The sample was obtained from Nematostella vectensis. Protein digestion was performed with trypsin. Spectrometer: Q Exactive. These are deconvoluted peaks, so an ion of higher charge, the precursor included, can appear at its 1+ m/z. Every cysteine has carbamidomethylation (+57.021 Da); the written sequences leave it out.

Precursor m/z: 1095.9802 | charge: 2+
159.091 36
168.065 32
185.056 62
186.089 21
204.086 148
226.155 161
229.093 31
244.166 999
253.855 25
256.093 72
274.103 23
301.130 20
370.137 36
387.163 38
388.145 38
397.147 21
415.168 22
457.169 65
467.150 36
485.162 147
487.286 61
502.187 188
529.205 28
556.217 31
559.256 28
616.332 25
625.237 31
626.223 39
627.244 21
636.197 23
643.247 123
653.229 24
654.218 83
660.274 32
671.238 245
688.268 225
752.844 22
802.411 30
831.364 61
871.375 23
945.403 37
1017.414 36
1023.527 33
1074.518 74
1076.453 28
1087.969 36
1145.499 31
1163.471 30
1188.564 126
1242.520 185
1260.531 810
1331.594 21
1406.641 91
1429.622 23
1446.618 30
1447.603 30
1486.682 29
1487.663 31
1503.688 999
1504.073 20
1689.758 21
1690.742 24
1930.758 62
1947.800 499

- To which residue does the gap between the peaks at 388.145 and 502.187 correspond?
  The step is 114.042; asparagine (N) has residue mass 114.043 and matches it.

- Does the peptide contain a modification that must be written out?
  No, nothing to report.

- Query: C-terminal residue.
  Lysine (K).

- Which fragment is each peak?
  y2+ 244.166
y4+ 487.286
y5+ 616.332
y6+ 802.411
y10+ 1074.518
y11+ 1188.564
y13+ 1406.641
y14+ 1503.688
y15+ 1689.758
b3+ 274.103
b4+ 388.145
b5+ 502.187
b6+ 688.268
b18+ 1947.800
y2-H2O+ 226.155
b2-H2O+ 185.056
b3-H2O+ 256.093
b4-H2O+ 370.137
b5-NH3+ 485.162
b6-NH3+ 671.238
b18-NH3+ 1930.758
a6+ 660.274
int. AN 186.089
int. NN 229.093
int. NW 301.130
int. AWE 387.163
imm. W 159.091

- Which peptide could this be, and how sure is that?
  DSANNWPSMNGGSAWEKDPK, 0.99

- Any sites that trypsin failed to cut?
  1 missed: after K17.

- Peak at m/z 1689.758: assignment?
  The peak at m/z 1689.758 belongs to y15+, i.e. the last 15 residues (WPSMNGGSAWEKDPK), charge 1+.

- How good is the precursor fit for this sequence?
  Theory gives m/z 1095.9791; the error is then +1.0 ppm.

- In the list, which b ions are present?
  b3, b4, b5, b6 and b18.